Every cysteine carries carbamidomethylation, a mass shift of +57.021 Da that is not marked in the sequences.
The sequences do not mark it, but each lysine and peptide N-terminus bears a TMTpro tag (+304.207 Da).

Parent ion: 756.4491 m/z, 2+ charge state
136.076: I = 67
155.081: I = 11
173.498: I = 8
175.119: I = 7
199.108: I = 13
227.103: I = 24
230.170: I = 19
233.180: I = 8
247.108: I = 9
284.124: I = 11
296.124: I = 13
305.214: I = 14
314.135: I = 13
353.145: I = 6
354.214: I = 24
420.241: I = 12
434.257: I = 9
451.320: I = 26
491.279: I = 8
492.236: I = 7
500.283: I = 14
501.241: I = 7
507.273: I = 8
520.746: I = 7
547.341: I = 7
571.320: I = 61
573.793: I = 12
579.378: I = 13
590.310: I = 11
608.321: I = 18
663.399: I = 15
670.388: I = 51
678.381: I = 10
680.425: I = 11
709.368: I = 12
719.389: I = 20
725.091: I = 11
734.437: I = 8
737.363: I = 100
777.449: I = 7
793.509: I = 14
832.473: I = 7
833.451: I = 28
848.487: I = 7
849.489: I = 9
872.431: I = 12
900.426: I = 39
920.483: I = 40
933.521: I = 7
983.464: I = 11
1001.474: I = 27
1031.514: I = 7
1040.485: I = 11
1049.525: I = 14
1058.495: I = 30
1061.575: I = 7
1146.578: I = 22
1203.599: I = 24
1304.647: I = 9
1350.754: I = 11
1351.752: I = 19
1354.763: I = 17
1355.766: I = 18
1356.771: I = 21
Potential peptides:
1) GELDLTGAK [highly likely, 90%]
Modified residues: only the fixed ones | Monoisotopic mass: 1510.8852 Da | Precursor mass error: -1.0 ppm | Share of listed intensity explained: 13% | Cleavages seen: 5 of 8 | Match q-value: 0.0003 | Protein: General transcription factor IIF subunit 2 (Gtf2f2, Q01750) | Location: 5-13 | Precursor neutral mass: 1510.884 Da | Order taken from the database: G1-E2, L3-D4, G7-A8
Fragment matches: y1 at 451.32 | y3 at 579.38 | y4 at 680.43 | y5 at 793.51 | b2 at 491.28 | b4 at 719.39 | b5 at 832.47 | b6 at 933.52 | b8 at 1061.58 | y4-17 at 663.40 | cleaved tag at 305.21

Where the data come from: Sample from Rattus norvegicus. Conditions of this sample: material: whole brain. The proteins underwent trypsin digestion. Spectra were recorded on Orbitrap Fusion using HCD fragmentation.